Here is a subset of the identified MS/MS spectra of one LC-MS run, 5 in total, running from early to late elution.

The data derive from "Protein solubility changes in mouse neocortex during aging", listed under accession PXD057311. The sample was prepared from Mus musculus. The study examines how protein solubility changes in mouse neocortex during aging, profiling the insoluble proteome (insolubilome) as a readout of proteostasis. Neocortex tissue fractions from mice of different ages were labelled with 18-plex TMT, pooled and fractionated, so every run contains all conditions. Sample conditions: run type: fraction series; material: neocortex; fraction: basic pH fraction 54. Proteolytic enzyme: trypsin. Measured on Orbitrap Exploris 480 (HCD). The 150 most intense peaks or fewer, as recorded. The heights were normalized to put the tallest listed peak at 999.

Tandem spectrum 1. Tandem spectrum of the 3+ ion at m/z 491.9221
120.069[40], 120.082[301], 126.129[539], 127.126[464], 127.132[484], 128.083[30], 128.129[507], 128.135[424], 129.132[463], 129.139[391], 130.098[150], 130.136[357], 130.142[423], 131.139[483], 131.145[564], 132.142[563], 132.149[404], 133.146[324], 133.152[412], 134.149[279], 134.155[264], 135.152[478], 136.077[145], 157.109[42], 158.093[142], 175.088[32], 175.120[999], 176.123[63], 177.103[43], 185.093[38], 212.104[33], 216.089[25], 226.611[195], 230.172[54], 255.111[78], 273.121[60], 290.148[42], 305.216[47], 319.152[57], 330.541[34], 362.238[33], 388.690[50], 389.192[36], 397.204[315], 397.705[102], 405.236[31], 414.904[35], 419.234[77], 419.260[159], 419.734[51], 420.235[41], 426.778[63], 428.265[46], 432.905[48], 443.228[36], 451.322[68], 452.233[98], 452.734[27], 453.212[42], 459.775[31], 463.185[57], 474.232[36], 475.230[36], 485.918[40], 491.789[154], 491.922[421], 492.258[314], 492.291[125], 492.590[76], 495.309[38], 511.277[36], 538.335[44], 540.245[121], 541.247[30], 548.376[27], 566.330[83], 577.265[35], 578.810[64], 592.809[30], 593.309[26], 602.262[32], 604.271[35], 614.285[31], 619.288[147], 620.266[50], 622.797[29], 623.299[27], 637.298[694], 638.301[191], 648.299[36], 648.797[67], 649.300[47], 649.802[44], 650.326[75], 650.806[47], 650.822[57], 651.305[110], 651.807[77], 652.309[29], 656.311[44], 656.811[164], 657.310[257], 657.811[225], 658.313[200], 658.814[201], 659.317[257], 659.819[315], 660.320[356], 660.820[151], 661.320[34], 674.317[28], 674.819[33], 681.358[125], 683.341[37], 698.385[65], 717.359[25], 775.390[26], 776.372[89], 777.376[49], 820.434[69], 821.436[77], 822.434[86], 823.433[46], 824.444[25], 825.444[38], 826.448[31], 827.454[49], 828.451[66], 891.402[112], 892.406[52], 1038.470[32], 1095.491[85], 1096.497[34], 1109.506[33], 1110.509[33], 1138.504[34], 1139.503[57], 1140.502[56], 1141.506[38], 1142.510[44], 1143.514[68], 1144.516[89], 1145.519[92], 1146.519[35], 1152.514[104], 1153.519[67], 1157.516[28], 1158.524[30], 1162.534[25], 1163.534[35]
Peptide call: (tmtpro)-GGFDRPSYDR 99%
Calculated mass: 1472.7333 Da; Error: +7.6 ppm; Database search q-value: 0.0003; Protein match: YLP motif-containing protein 1 (Ylpm1, Q9R0I7); Position in protein: 999-1008; Stretches of unproven order: none
Peak annotations:
175.120: y1
637.298: y5
131.145: tag reporter
132.142: tag reporter
126.129: tag reporter
128.129: tag reporter
127.132: tag reporter
131.139: tag reporter
135.152: tag reporter
127.126: tag reporter
129.132: tag reporter
128.135: tag reporter
130.142: tag reporter
491.922: p+++
133.152: tag reporter
132.149: tag reporter
129.139: tag reporter
130.136: tag reporter
133.146: tag reporter
397.204: y6++
492.258: p+++ isotope
120.082: immonium F
134.149: tag reporter
134.155: tag reporter
638.301: y5 isotope
419.260: b2
619.288: y5-H2O
136.077: immonium Y
158.093: y1-NH3
681.358: b4
540.245: y4
891.402: y7-NH3
397.705: y6++ isotope
776.372: y6-NH3
1095.491: y9-NH3
566.330: b3
419.234: b5++
492.590: p+++ 2nd isotope
650.326: b9++
820.434: b5-NH3
176.123: y1 isotope
273.121: y2-NH3
463.185: internal-PSYD
319.152: y5++
650.822: b9++ isotope
892.406: y7-NH3 isotope
419.734: b5++ isotope
620.266: y5-NH3
388.690: y6-NH3++
777.376: y6-NH3 isotope
305.216: cleaved tag
538.335: a3
157.109: y1-H2O
453.212: y3
290.148: y2
420.235: b5++ 2nd isotope
485.918: p-H2O+++
185.093: internal-PS
389.192: y6-NH3++ isotope
511.277: b7++
1096.497: y9-NH3 isotope
362.238: b1
1038.470: y8-NH3
592.809: b8++
541.247: y4 isotope
775.390: y6-H2O
593.309: b8++ isotope

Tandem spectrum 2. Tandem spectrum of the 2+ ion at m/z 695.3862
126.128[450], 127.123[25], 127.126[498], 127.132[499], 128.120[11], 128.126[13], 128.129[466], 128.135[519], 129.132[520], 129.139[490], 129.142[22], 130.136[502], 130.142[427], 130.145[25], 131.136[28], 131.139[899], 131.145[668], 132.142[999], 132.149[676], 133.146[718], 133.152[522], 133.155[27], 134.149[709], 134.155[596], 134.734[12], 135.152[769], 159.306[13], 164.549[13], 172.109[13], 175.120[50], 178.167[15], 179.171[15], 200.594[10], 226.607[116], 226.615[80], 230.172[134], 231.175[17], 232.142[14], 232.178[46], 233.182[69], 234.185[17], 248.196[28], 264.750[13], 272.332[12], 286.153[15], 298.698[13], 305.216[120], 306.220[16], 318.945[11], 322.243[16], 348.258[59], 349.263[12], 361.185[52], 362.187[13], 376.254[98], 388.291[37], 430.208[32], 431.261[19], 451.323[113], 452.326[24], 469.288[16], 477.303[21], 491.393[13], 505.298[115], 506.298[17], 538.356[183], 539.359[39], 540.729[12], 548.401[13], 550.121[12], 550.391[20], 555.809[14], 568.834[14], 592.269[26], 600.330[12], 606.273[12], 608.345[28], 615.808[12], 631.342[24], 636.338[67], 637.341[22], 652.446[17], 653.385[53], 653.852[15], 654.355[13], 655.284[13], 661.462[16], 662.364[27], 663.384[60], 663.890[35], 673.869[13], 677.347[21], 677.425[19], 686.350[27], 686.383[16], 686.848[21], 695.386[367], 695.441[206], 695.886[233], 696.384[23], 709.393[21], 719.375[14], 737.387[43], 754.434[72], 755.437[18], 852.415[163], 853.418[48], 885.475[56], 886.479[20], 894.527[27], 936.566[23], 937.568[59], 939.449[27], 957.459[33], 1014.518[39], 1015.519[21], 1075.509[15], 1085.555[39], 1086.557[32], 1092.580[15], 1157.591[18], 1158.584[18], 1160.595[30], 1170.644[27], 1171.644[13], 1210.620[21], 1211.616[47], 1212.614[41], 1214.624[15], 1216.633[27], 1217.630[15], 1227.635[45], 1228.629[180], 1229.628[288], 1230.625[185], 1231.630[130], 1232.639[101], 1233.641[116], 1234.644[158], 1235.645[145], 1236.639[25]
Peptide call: (tmtpro)-AEMTDSK(tmtpro) 99%
Calculated mass: 1388.7467 Da; Error: +8.0 ppm; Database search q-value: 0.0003; Protein match: Nonsense-mediated mRNA decay factor SMG7 (Smg7, Q5RJH6); Position in protein: 17-23; Stretches of unproven order: none
Peak annotations:
132.142: tag reporter
131.139: tag reporter
135.152: tag reporter
133.146: tag reporter
134.149: tag reporter
132.149: tag reporter
131.145: tag reporter
134.155: tag reporter
133.152: tag reporter
129.132: tag reporter
128.135: tag reporter
130.136: tag reporter
127.132: tag reporter
127.126: tag reporter
129.139: tag reporter
128.129: tag reporter
126.128: tag reporter
130.142: tag reporter
695.386: p++
695.886: p++ isotope
538.356: y2
852.415: b5
305.216: cleaved tag
505.298: b2
451.323: y1
376.254: b1
754.434: y4
636.338: b3
348.258: a1
885.475: y5
653.385: y3
853.418: b5 isotope
737.387: b4
1014.518: y6
539.359: y2 isotope
131.136: tag reporter
608.345: a3
133.155: tag reporter
939.449: b6
127.123: tag reporter
130.145: tag reporter
452.326: y1 isotope
696.384: p++ 2nd isotope
637.341: b3 isotope
129.142: tag reporter
477.303: a2
1015.519: y6 isotope
709.393: a4
886.479: y5 isotope
755.437: y4 isotope
506.298: b2 isotope
306.220: cleaved tag isotope
686.383: p-H2O++
719.375: b4-H2O
128.126: tag reporter
349.263: a1 isotope

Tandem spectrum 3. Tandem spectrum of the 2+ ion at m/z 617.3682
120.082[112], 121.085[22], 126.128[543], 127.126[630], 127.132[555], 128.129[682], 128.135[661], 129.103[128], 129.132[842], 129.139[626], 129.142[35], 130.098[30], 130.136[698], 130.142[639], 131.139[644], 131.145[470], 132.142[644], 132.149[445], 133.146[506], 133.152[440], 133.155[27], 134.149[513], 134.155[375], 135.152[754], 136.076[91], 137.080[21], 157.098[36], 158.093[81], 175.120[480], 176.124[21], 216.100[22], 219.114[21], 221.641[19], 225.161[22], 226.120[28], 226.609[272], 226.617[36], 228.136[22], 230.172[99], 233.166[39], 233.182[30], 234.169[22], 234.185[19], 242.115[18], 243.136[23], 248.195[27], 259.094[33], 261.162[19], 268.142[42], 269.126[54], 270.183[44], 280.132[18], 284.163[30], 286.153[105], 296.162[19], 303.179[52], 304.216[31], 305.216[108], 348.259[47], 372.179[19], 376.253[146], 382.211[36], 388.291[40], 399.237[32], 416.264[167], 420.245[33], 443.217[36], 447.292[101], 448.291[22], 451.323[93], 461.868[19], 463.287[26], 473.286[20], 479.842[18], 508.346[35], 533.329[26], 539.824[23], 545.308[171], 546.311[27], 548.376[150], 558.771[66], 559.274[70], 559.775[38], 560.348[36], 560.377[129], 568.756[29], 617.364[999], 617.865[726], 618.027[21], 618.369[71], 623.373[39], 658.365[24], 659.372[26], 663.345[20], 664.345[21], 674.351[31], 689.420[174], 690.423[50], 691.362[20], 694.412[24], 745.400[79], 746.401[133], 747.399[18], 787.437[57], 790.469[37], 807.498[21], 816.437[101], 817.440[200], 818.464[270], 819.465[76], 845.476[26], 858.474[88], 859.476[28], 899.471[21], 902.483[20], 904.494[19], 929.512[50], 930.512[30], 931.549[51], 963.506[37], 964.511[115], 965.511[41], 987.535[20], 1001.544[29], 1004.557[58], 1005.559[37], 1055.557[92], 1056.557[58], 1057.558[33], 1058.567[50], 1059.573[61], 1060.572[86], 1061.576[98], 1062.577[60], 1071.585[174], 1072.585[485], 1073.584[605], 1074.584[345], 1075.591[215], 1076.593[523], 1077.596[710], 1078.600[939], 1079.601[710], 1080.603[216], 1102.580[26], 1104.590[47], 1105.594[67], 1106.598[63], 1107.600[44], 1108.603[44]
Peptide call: (tmtpro)-AALEELQR 90%
Calculated mass: 1232.7049 Da; Error: +13.7 ppm; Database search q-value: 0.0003; Stretches of unproven order: none
Peak annotations:
617.364: p++
129.132: tag reporter
135.152: tag reporter
617.865: p++ isotope
130.136: tag reporter
128.129: tag reporter
128.135: tag reporter
131.139: tag reporter
132.142: tag reporter
130.142: tag reporter
127.126: tag reporter
129.139: tag reporter
127.132: tag reporter
126.128: tag reporter
134.149: tag reporter
133.146: tag reporter
175.120: y1
131.145: tag reporter
132.149: tag reporter
133.152: tag reporter
134.155: tag reporter
818.464: b5
689.420: b4
545.308: y4
416.264: y3
376.253: b1
560.377: b3
305.216: cleaved tag
286.153: y2-NH3
447.292: b2
858.474: y7
158.093: y1-NH3
819.465: b5 isotope
618.369: p++ 2nd isotope
787.437: y6
303.179: y2
931.549: b6
690.423: b4 isotope
348.259: a1
790.469: a5
443.217: internal-ALEE
129.142: tag reporter
399.237: y3-NH3
674.351: y5
859.476: y7 isotope
546.311: y4 isotope
133.155: tag reporter
448.291: b2 isotope
176.124: y1 isotope
372.179: internal-LEE

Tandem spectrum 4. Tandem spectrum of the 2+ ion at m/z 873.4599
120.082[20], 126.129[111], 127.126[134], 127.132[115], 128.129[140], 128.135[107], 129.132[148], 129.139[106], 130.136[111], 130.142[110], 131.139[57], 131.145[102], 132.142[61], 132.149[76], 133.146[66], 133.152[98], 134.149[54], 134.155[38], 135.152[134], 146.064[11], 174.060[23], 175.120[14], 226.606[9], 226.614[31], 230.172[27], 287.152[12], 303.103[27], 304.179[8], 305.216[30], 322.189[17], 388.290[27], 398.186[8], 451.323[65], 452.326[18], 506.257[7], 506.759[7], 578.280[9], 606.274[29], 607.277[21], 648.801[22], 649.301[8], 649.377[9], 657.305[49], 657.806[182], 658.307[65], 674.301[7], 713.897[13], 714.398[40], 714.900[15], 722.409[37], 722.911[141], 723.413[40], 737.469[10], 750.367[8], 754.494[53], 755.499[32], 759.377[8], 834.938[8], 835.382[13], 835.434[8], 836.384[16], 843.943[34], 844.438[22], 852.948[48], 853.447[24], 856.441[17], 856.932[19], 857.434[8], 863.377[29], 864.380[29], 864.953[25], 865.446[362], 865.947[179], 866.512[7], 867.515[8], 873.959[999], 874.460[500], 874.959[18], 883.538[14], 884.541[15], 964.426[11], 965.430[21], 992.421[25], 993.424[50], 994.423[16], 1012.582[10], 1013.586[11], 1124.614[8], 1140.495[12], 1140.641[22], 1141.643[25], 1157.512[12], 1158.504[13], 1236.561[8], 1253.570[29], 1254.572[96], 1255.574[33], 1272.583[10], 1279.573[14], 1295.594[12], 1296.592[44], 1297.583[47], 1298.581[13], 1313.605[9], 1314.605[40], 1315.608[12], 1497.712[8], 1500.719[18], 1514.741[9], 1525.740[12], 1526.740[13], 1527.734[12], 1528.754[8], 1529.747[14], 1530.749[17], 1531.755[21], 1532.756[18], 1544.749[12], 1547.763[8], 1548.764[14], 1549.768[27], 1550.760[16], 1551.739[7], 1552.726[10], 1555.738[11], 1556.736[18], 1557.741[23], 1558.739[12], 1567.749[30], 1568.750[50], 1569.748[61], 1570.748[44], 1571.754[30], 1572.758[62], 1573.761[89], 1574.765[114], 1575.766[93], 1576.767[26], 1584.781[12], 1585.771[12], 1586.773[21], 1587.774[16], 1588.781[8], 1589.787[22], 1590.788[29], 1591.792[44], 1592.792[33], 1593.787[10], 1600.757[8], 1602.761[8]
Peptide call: (ac)-MEFRQEEFRK(tmtpro) 99%
Calculated mass: 1744.8891 Da; Error: +9.2 ppm; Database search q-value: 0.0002; Protein match: Vesicular glutamate transporter 1 (Slc17a7, Q3TXX4); Position in protein: 1-10; Stretches of unproven order: F3-R4, F8-R9
Peak annotations:
129.132: tag reporter
128.129: tag reporter
127.126: tag reporter
135.152: tag reporter
127.132: tag reporter
126.129: tag reporter
130.136: tag reporter
130.142: tag reporter
128.135: tag reporter
129.139: tag reporter
131.145: tag reporter
133.152: tag reporter
132.149: tag reporter
133.146: tag reporter
451.323: y1
132.142: tag reporter
131.139: tag reporter
134.149: tag reporter
754.494: y3
134.155: tag reporter
722.409: y8++
755.499: y3 isotope
305.216: cleaved tag
606.274: b4
864.380: b6 isotope
863.377: b6
303.103: b2
992.421: b7
1141.643: y6 isotope
174.060: b1
1140.641: y6
607.277: b4 isotope
120.082: immonium F
452.326: y1 isotope
884.541: y4 isotope
883.538: y4
713.897: y8-NH3++
835.382: a6
1295.594: b9
1013.586: y5 isotope
964.426: a7
146.064: a1
737.469: y3-NH3
1012.582: y5
578.280: a4
867.515: y4-NH3 isotope
866.512: y4-NH3

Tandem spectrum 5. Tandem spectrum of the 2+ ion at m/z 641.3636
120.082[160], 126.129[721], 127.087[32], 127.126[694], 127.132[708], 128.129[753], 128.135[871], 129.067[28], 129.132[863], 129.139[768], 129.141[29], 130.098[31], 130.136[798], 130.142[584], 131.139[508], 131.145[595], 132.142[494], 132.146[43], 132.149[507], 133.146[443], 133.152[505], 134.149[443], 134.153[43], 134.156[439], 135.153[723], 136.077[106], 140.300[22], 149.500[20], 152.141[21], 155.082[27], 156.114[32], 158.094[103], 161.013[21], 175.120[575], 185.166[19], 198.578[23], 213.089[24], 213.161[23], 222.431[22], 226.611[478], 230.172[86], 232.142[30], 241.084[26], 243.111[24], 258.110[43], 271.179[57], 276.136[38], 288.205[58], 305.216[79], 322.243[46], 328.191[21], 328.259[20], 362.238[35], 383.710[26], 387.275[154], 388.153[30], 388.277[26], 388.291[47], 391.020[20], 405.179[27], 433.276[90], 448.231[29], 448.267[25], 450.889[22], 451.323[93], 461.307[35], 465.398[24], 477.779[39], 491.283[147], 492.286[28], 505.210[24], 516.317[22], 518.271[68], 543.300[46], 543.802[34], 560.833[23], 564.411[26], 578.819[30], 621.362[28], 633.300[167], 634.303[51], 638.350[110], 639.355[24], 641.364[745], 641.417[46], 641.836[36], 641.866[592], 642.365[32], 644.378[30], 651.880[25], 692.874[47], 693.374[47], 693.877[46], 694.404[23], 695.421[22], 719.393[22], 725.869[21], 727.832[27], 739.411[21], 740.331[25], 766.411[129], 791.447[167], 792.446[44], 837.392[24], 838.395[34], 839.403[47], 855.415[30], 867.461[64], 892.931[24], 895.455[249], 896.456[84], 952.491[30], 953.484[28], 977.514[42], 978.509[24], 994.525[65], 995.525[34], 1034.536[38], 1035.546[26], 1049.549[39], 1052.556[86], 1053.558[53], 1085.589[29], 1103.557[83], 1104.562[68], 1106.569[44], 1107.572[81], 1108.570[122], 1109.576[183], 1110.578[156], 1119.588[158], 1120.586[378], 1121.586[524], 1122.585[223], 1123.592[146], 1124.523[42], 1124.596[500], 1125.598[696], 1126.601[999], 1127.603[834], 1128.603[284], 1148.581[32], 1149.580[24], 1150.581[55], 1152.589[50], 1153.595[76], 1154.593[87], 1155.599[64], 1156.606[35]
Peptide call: (tmtpro)-GEFQEVLR 99%
Calculated mass: 1280.7049 Da; Error: +6.0 ppm; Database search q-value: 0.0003; Protein match: Transducin beta-like protein 2 (Tbl2, Q9R099); Position in protein: 260-267; Stretches of unproven order: none
Peak annotations:
128.135: tag reporter
129.132: tag reporter
130.136: tag reporter
129.139: tag reporter
128.129: tag reporter
641.364: p++
135.153: tag reporter
126.129: tag reporter
127.132: tag reporter
127.126: tag reporter
131.145: tag reporter
641.866: p++ isotope
130.142: tag reporter
175.120: y1
131.139: tag reporter
132.149: tag reporter
133.152: tag reporter
132.142: tag reporter
133.146: tag reporter
134.149: tag reporter
134.156: tag reporter
895.455: b5
791.447: y6
120.082: immonium F
387.275: y3
491.283: b2
766.411: b4
638.350: b3
158.094: y1-NH3
896.456: b5 isotope
305.216: cleaved tag
994.525: b6
867.461: a5
288.205: y2
271.179: y2-NH3
792.446: y6 isotope
132.146: tag reporter
134.153: tag reporter
362.238: b1
995.525: b6 isotope
642.365: p++ 2nd isotope
644.378: y5
129.141: tag reporter
492.286: b2 isotope
405.179: internal-EFQ
388.277: y3 isotope
639.355: b3 isotope
516.317: y4